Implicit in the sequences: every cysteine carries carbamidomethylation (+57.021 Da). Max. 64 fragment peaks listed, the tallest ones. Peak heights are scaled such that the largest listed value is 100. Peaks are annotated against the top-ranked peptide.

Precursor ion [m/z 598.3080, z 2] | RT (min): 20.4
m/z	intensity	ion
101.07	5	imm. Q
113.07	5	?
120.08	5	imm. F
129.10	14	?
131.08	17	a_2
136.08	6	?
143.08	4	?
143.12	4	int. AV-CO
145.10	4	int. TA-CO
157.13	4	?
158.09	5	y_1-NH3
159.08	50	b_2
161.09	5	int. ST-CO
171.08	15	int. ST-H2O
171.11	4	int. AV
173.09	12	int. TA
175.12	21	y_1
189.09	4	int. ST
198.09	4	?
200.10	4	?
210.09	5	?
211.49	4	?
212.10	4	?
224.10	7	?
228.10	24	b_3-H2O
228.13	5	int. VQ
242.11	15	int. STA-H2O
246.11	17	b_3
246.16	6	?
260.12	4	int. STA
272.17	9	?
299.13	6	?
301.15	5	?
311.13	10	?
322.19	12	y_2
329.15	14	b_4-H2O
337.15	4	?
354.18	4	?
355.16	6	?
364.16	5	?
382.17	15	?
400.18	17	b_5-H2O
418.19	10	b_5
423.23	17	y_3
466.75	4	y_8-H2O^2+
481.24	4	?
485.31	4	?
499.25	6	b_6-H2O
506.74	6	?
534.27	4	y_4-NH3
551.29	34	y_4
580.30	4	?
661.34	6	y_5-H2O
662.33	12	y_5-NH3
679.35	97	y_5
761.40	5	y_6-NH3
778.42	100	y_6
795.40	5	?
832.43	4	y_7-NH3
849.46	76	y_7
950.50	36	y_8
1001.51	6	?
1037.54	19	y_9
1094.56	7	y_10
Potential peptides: {"TGSTAVQQTFR": "very strong"}
Mods: none
Elemental formula: C50H82N16O18
Bonds covered: 10 of 10
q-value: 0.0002
Observed mass: 1194.601 Da
Order not shown by the fragments: none

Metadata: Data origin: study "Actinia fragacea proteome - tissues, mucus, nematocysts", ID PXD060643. The sample under study is from Actinia fragacea. Experimental condition: extract: SDT buffer protein extract, trypsin digest. The digesting enzyme was trypsin. Instrument: Q Exactive HF; fragmentation: HCD.